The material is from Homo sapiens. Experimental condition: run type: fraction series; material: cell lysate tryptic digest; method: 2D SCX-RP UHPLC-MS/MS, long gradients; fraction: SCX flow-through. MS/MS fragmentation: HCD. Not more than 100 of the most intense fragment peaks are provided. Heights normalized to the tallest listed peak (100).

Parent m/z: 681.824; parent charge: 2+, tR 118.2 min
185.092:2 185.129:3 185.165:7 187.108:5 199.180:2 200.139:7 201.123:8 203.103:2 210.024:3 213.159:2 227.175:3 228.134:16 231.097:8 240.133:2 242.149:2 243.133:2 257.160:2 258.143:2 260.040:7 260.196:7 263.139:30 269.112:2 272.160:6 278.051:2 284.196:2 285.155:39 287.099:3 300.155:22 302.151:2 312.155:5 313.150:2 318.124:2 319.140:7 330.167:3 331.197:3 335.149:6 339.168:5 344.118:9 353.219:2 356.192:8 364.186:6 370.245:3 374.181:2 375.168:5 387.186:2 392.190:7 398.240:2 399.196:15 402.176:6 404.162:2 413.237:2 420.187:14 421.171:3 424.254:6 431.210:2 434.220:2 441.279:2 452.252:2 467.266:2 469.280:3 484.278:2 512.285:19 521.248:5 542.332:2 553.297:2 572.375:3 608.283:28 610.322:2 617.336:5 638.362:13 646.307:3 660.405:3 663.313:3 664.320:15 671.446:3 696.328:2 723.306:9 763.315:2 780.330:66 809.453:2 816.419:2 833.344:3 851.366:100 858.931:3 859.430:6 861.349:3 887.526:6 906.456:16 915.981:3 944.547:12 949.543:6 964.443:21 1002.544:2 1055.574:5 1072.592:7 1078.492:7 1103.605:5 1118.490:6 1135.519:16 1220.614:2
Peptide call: [Carbamyl]-ALGNIAGDSSVC[Carbamidomethyl]R (0.99)
Modified residues: carbamylation on the N-terminus and carbamidomethylation on C12 | Chemical formula: C53H91N19O21S | Explained intensity: 52% | Cleavages seen: 10 of 12 | Organism: Homo sapiens
Peak labels:
y8: 851.366
y7: 780.330
b3: 285.155
y5: 608.283
y9: 964.443
b5: 512.285
y11: 1135.519
b2: 228.134
b4: 399.196
y6: 723.306
internal GNIA: 356.192
a2: 200.139
y10: 1078.492
y11-NH3: 1118.490
y2: 335.149
internal SV: 187.108
y4: 521.248
y8-H2O: 833.344
internal IA: 185.129
internal LGNI: 398.240
y2-NH3: 318.124
a3: 257.160
internal IAG: 242.149
y7-NH3: 763.315
y3: 434.220